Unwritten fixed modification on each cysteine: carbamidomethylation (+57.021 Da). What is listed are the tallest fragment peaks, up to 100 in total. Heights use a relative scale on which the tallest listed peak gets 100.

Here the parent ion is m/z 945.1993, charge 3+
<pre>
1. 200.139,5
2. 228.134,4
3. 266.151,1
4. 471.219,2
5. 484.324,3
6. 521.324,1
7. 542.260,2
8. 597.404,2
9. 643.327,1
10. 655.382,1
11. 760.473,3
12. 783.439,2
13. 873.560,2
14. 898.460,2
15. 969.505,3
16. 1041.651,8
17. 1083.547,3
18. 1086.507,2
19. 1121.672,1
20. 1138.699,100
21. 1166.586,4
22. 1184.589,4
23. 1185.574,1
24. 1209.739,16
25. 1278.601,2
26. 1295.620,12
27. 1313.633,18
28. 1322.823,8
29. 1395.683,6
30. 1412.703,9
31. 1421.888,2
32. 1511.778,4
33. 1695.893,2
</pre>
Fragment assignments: 484.324 [y4], 597.404 [y5 +L], 760.473 [y6 +Y], 873.560 [y7 +L], 1041.651 [y9 +PA], 521.324 [y9^2], 1138.699 [y10 +P], 1209.739 [y11 +A], 1322.823 [y12 +I], 1421.888 [y13 +V], 228.134 [b2 +NL], 471.219 [b4 +NE], 542.260 [b5 +A], 783.439 [b7 +KL], 898.460 [b8 +D], 969.505 [b9 +A], 1083.547 [b10 +N], 1184.589 [b11 +T], 1313.633 [b12 +E], 1412.703 [b13 +V], 1511.778 [b14 +V], 1695.893 [b16 +IA], 1121.672 [y10-17], 1166.586 [b11-18], 1295.620 [b12-18], 1395.683 [b13-17], 200.139 [a2], 266.151 [int. APP], 655.382 [int. PPALYL]
Rank 1: NLNEAKLDANTEVVIAPPALYLPLVR
Confidence: 0.99
Chemical formula: C129H213N33O38; Mass error: +0.4 ppm; Intensity explained: 98%; Bonds covered: 18 of 25; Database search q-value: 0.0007; From protein: Triosephosphate isomerase (BJF96_g1677, A0A2J8EY50); Precursor neutral mass: 2832.576 Da

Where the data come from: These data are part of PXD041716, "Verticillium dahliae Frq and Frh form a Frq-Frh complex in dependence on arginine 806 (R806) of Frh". Species sampled: Verticillium dahliae JR2. Experimental condition: strain: JR2; material: mycelium; medium: simulated xylem medium; time: 2 days; extract: GFP pull-down eluate. Enzymatic digestion was performed using trypsin. These spectra were measured on Q Exactive HF. Processing: isotope clusters collapsed and converted to charge 1; other peaks left as measured.